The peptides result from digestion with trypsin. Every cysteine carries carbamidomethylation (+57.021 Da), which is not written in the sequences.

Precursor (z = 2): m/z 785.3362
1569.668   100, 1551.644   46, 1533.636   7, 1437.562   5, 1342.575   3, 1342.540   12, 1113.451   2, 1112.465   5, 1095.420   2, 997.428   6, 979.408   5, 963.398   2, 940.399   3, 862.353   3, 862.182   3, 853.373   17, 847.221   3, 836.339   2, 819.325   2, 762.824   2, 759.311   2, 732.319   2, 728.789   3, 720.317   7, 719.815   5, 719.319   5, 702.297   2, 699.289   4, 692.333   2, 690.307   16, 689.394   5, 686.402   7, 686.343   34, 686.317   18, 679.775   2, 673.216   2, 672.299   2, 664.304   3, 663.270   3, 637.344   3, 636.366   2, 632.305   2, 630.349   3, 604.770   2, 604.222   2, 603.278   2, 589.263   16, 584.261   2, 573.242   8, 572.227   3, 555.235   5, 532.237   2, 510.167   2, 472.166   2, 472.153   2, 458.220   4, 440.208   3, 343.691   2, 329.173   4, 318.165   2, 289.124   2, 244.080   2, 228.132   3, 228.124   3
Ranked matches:
#1 INTEDGSYTGRENN [99%]
Formula: C62H96N20O28 | Bond coverage: 11 of 13 | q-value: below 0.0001 | Residues the ladder does not order: R11-N13
Explained peaks:
1569.668   100 <parent>, 1551.644   46 <?>, 1533.636   7 <?>, 1437.562   5 <?>, 1342.575   3 <?>, 1342.540   12 <y12>, 1113.451   2 <?>, 1112.465   5 <y10>, 1095.420   2 <y10-17>, 997.428   6 <y9>, 979.408   5 <y9-18>, 963.398   2 <b9-18>, 940.399   3 <y8>, 862.353   3 <b8-18>, 862.182   3 <?>, 853.373   17 <y7>, 847.221   3 <?>, 836.339   2 <y7-17>, 819.325   2 <?>, 762.824   2 <?>, 759.311   2 <?>, 732.319   2 <?>, 728.789   3 <y13^2>, 720.317   7 <b13^2 iso2>, 719.815   5 <b13^2 iso1>, 719.319   5 <b13^2>, 702.297   2 <?>, 699.289   4 <b7-18>, 692.333   2 <?>, 690.307   16 <y6>, 689.394   5 <?>, 686.402   7 <?>, 686.343   34 <?>, 686.317   18 <?>, 679.775   2 <?>, 673.216   2 <?>, 672.299   2 <y6-18>, 664.304   3 <?>, 663.270   3 <y12-17^2>, 637.344   3 <?>, 636.366   2 <?>, 632.305   2 <?>, 630.349   3 <?>, 604.770   2 <?>, 604.222   2 <?>, 603.278   2 <?>, 589.263   16 <y5>, 584.261   2 <?>, 573.242   8 <b5>, 572.227   3 <y5-17>, 555.235   5 <b5-18>, 532.237   2 <y4>, 510.167   2 <?>, 472.166   2 <?>, 472.153   2 <?>, 458.220   4 <b4>, 440.208   3 <b4-18>, 343.691   2 <?>, 329.173   4 <b3>, 318.165   2 <?>, 289.124   2 <?>, 244.080   2 <?>, 228.132   3 <b2>, 228.124   3 <?>